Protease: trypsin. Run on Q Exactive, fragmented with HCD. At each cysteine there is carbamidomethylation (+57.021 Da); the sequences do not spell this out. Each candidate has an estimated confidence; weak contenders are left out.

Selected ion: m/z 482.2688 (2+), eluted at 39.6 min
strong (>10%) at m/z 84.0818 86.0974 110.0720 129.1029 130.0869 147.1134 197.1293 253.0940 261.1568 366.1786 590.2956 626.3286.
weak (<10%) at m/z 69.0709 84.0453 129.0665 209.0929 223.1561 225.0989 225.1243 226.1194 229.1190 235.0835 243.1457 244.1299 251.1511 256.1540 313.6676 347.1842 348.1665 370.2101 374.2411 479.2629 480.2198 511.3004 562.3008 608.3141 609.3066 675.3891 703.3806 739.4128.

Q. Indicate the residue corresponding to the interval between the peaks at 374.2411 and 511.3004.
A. They sit 137.0593 apart, and that matches histidine (H) (residue mass 137.0589).

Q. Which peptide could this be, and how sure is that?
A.
1) [Gln->pyro-Glu]-QIIDHINK [0.99]

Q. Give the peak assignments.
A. 84.0453 a1, 84.0818 imm. K-NH3, 86.0974 imm. L/I, 110.0720 imm. H, 129.1029 y1-H2O, 130.0869 y1-NH3, 147.1134 y1, 197.1293 a2, 223.1561 internal-HI-CO, 225.0989 internal-DH-CO, 225.1243 b2, 229.1190 internal-ID, 243.1457 y2-H2O, 244.1299 y2-NH3, 251.1511 internal-HI, 253.0940 internal-DH, 256.1540 y4 2+, 261.1568 y2, 313.6676 y5 2+, 366.1786 internal-IDH, 370.2101 y6 2+, 374.2411 y3, 479.2629 internal-IIDH, 480.2198 internal-DHIN, 511.3004 y4, 562.3008 a5, 590.2956 b5, 608.3141 y5-H2O, 609.3066 y5-NH3, 626.3286 y5, 675.3891 a6, 703.3806 b6, 739.4128 y6